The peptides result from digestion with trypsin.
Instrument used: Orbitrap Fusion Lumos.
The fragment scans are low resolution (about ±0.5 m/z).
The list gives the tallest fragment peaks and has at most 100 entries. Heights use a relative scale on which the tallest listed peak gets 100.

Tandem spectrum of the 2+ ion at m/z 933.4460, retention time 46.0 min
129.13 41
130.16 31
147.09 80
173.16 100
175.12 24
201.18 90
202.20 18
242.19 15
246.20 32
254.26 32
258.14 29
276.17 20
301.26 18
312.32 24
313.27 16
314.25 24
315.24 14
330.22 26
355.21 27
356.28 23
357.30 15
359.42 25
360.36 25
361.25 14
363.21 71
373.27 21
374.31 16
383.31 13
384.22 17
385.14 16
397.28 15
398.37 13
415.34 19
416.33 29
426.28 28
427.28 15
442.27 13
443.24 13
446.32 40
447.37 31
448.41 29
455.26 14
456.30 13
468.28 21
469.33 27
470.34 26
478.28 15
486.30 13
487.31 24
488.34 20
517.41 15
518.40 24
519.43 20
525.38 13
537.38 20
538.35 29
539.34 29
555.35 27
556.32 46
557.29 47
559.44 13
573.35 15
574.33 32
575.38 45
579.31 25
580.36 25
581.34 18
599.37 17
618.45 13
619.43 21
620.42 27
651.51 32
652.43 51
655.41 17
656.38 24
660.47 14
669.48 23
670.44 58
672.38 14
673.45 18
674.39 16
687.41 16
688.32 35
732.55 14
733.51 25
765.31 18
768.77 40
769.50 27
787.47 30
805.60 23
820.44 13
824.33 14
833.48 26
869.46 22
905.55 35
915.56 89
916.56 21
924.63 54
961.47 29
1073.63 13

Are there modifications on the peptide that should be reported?
No, none.

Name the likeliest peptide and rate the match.
SLETGNFRPVGETDSEK - very high

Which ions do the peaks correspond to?
* 173.16 = a(2)
* 201.18 = b(2)
* 147.09 = y(1)
* 363.21 = y(3)
* 924.63 = prec-H2O^2
* 129.13 = y(1)-H2O
* 768.77 = y(14)^2
* 905.55 = b(8)
* 574.33 = a(6)
* 961.47 = y(9)
* 258.14 = y(2)-H2O
* 330.22 = b(3)
* 833.48 = y(15)^2
* 579.31 = y(5)
* 276.17 = y(2)
* 765.31 = y(7)
* 478.28 = y(4)
* 559.44 = y(10)^2

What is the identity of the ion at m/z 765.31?
m/z: 765.31 | Ion: y(7) | Description: the last 7 residues (GETDSEK), charge 1+

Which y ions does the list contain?
y1, y2, y3, y4, y5, y7, y9, y10, y14 and y15.